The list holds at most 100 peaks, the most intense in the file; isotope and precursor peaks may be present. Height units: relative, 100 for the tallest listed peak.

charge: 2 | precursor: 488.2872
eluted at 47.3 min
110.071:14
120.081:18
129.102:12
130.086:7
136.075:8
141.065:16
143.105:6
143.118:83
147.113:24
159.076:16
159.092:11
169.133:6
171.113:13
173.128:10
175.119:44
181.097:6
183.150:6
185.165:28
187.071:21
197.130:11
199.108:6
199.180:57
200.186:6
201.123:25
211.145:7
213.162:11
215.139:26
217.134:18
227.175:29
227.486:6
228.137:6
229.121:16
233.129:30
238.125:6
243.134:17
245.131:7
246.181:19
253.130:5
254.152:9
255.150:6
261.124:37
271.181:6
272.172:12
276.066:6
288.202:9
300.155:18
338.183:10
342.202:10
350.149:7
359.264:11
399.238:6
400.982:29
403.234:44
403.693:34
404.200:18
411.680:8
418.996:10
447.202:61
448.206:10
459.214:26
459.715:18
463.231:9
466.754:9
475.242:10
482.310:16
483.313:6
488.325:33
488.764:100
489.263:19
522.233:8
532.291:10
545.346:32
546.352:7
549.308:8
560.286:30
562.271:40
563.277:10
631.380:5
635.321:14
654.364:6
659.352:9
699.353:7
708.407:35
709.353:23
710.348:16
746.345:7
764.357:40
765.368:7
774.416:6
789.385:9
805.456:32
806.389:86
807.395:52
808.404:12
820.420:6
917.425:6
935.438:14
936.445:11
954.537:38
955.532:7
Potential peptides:
1) GIPYWIVK | 99%
PTMs: none
Backbone bonds with an ion: 6 of 7
From protein: Pro-cathepsin H (CTSH, Q3T0I2)
Protein positions: 293-300
Protein's organism: Bos taurus
Precursor neutral mass: 974.560 Da
Interpreted peaks:
129.102: y1-H2O
130.086: y1-NH3
136.075: Y immonium
143.118: a2
147.113: y1
159.092: W immonium
171.113: b2
246.181: y2
359.264: y3
399.238: internal WIV
403.234: y6(2+)
447.202: internal PYW
448.206: internal PYW M+1
463.231: internal YWI
545.346: y4
546.352: y4 M+1
560.286: internal IPYW
659.352: internal PYWIV
708.407: y5
805.456: y6

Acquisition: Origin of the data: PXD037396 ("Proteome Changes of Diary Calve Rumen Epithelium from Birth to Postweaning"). Sampled organism(s): Bos taurus. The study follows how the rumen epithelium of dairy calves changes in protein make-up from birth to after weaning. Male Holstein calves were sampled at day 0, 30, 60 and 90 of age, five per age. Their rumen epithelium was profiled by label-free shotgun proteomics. The sample: strain: Holstein; material: rumen epithelium. Cleaved with trypsin. Measured on Q Exactive HF (HCD).